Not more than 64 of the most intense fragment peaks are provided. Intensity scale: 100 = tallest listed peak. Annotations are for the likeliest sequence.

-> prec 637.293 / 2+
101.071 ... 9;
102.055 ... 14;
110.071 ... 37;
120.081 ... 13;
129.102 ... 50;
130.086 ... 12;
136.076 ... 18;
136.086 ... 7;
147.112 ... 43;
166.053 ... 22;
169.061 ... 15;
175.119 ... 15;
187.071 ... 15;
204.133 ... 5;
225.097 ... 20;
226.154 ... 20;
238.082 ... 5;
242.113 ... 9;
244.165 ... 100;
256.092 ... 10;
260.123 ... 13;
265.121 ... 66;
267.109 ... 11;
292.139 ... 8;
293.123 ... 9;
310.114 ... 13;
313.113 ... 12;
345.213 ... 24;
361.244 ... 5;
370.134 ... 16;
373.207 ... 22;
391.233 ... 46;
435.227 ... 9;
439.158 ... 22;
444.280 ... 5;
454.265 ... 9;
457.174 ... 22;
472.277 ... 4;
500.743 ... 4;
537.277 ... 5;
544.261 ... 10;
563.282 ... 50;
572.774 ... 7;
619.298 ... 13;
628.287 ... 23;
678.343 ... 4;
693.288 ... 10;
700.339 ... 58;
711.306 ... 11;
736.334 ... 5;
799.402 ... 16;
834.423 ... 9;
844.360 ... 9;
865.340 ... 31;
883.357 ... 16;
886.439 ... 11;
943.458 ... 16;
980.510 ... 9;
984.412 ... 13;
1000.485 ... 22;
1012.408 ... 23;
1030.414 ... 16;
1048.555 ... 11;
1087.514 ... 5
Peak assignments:
y1 +K: 147.112
y2 +P: 244.165
y3 +F: 391.233
y5 +GD: 563.282
y6 +H: 700.339
y7 +V: 799.402
y8 +S: 886.439
y9 +G: 943.458
y10 +G: 1000.485
y10++: 500.743
y11 +S: 1087.514
y11++: 544.261
y12++ +G: 572.774
b2 +EG: 187.071
b8: 711.306
b10 +GD: 883.357
b11 +F: 1030.414
y1-H2O: 129.102
y1-NH3: 130.086
y2-H2O: 226.154
b2-H2O: 169.061
b3-H2O: 256.092
b4-H2O: 313.113
b5-H2O: 370.134
b8-H2O: 693.288
b10-H2O: 865.340
b11-H2O: 1012.408
a1: 102.055
precursor-H2O++: 628.287
HGD internal: 310.114
Imm-H: 110.071
Imm-F: 120.081
First choice: EGSGGSVHGDFPK, probability 0.99
Monoisotopic mass: 1272.5735 Da
Cleavages seen: 11 of 12
Protein: Sorbin and SH3 domain-containing protein 1 (Sorbs1, Q62417)
Position in protein: 789-801
Neutral mass: 1272.571 Da

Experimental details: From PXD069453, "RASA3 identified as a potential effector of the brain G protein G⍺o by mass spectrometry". Derived from Mus musculus. Experimental condition: material: whole brain lysate immunoprecipitate; treatment: control IgG IP; extract: gel plug in-gel tryptic digest. Proteins were subjected to digestion with trypsin. Run on Q Exactive Plus.